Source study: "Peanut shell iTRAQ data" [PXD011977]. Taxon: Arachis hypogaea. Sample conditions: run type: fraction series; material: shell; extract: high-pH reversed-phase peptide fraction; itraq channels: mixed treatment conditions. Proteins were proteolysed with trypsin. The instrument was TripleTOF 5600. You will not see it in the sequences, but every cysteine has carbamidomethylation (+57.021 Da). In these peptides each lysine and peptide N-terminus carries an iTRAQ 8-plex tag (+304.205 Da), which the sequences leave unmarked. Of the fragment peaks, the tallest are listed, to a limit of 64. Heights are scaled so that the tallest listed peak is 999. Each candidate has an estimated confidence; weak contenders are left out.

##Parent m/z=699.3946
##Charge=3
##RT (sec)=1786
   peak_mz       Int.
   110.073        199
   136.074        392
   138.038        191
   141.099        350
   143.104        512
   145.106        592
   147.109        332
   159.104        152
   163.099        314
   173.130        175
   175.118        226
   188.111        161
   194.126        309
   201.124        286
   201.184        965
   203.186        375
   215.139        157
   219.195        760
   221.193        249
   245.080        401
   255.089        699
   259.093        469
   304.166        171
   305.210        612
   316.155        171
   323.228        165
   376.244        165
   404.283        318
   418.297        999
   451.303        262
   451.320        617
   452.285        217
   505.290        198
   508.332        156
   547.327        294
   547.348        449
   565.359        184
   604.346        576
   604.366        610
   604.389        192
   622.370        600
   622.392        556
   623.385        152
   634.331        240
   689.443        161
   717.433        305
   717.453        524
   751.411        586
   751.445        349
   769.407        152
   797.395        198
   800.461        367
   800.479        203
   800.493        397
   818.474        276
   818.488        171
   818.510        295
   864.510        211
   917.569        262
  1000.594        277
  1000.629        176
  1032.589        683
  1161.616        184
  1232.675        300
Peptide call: LEGLTVDEALEGNK
ID confidence: weak, 50%
Other candidates: LEGLTVDEAIEGNK (weak, 50%)
Leucine and isoleucine cannot be told apart here.
Interpreted peaks for the leading candidate: y1 at 451.320 | y2 at 565.359 | y3 at 622.392 | y4 at 751.411 | y5 at 864.510 | b1 at 418.297 | b2 at 547.348 | b3 at 604.366 | b4 at 717.453 | b5 at 818.488 | b6 at 917.569 | b7 at 1032.589 | b8 at 1161.616 | b9 at 1232.675 | b5-H2O at 800.479